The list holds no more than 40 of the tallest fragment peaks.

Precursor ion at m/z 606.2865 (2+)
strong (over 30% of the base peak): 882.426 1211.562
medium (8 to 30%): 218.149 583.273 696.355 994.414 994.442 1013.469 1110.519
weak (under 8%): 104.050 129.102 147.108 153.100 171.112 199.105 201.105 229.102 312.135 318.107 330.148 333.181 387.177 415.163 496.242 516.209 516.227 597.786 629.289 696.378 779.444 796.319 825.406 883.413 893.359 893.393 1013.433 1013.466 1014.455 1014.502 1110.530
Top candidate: TPMGELSYDAK (confidence 99%)
Formula: C52H82N12O19S | Theoretical neutral mass: 1210.5540 Da | Mass error: +3.7 ppm | Bond coverage: 9 of 10 | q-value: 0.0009 | Source protein: Branched-chain amino acid ABC transporter substrate-binding protein (YA0595_17825, A0AAW4E0Z7) | Protein positions: 340-350 | Species: Pseudomonas syringae
Peaks accounted for: 104.05: imm. M | 129.10: y1-H2O | 171.11: a2 | 199.11: b2 | 201.11: internal-PM-CO | 218.15: y2 | 229.10: internal-PM | 312.14: b3-H2O | 330.15: b3 | 333.18: y3 | 387.18: b4 | 415.16: internal-PMGE | 496.24: y4 | 516.21: b5 | 583.27: y5 | 629.29: b6 | 696.36: y6 | 825.41: y7 | 882.43: y8 | 994.41: b9 | 1013.47: y9 | 1110.52: y10 | 1211.56: precursor

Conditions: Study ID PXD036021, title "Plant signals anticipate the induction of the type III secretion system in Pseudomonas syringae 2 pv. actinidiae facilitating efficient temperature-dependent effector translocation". The sample was obtained from Pseudomonas syringae. The enzyme used for digestion was trypsin. These spectra were measured on TripleTOF 5600.